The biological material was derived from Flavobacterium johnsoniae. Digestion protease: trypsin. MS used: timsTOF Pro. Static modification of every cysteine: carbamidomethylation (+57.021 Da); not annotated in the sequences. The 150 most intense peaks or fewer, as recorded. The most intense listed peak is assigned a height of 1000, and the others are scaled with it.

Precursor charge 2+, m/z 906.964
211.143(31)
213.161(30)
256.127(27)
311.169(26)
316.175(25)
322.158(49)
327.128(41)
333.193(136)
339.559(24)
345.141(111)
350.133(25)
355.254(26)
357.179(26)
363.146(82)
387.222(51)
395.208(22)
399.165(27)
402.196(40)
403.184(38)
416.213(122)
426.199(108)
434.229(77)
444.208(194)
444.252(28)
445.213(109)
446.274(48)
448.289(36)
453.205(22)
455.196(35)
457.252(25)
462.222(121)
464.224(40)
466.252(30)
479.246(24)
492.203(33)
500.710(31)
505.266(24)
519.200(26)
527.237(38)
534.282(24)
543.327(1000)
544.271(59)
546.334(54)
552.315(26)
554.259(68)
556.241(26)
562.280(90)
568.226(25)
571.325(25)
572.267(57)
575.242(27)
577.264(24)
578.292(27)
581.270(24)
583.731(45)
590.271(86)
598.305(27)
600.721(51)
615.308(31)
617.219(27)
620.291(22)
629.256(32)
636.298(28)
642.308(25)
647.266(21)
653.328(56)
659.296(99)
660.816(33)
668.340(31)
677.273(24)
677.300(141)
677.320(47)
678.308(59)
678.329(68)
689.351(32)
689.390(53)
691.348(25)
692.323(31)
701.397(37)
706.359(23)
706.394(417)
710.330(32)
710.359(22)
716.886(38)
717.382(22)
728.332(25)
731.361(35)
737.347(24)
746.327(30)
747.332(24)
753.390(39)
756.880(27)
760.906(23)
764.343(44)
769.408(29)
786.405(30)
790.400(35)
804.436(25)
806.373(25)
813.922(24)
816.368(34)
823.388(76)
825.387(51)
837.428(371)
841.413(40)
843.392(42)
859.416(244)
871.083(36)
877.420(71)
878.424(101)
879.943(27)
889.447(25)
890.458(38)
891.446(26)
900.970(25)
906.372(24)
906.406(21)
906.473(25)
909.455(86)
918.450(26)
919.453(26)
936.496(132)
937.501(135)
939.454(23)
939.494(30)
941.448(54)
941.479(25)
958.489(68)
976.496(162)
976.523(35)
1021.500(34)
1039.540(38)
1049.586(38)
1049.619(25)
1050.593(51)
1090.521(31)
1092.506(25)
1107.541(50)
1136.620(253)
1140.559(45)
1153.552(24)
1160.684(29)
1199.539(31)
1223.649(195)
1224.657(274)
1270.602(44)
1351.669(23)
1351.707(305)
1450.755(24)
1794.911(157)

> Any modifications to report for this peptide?
Negative.

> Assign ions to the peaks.
y2 333.19
y3 446.27
y4 543.33
y5 706.39
y6 837.43
y7 936.50
y8 1049.59
y9 1136.62
y10 1223.65
y11 1351.71
y12 1450.76
y13^2 769.41
b4 363.15
b5 462.22
b6 590.27
b7 677.32
b8 764.34
b9 877.42
b10 976.50
b11 1107.54
b12 1270.60
y12-H2O^2 716.89
y13-NH3^2 760.91
b4-H2O 345.14
b5-H2O 444.21
b6-H2O 572.27
b7-H2O 659.30
b8-H2O 746.33
b9-H2O 859.42
b10-H2O 958.49
b11-NH3 1090.52
a6 562.28
internal PI 211.14
internal LV 213.16
internal SSLV 387.22
internal SSVQ 402.20
internal QSSL 416.21
b5-H2O iso1 445.21
y12-H2O^2 iso1 717.38
b8-H2O iso1 747.33
y7 iso1 937.50
y10 iso1 1224.66

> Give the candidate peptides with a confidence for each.
STSSVQSSLVMYPIWK
Estimated probability: 99%